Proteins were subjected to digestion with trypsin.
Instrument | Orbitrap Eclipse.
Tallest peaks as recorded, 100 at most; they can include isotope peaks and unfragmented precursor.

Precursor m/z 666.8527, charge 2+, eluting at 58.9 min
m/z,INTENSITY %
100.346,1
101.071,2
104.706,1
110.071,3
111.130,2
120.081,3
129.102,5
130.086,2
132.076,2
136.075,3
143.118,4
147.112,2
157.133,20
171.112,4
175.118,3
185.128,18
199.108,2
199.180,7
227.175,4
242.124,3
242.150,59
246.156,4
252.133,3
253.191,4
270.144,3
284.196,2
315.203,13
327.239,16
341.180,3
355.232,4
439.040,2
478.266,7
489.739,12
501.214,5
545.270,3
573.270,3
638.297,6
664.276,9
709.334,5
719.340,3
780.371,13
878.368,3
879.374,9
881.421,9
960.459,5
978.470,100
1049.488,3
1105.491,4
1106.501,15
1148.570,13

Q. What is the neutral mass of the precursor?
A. First m/z − 1.00728, then × 2: 1331.691 Da.

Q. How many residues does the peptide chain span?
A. Residues: 13.

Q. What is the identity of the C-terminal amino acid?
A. Lysine, symbol K.

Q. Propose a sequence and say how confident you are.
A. AIGLPTAAC(cam)YPAK
Estimated confidence: 99%

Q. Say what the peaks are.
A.
129.102 y1-H2O
130.086 y1-NH3
136.075 imm. Y
143.118 internal-IG-CO
147.112 y1
157.133 a2
171.112 internal-IG
185.128 b2
199.108 internal-PT
242.150 b3
252.133 internal-PTA-H2O
270.144 internal-PTA
284.196 internal-IGL
315.203 y3
327.239 a4
341.180 internal-PTAA
355.232 b4
478.266 y4
489.739 y9^2+
501.214 internal-PTAAC(cam)
638.297 y5
664.276 internal-PTAAC(cam)Y
709.334 y6
780.371 y7
881.421 y8
960.459 y9-H2O
978.470 y9
1148.570 y11

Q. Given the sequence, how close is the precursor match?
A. The error is +0.1 ppm relative to the theoretical m/z of 666.8527.

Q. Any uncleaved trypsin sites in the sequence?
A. Zero.

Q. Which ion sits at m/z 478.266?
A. The signal at m/z 478.266 corresponds to y4, namely the last 4 residues (YPAK), charge 1+.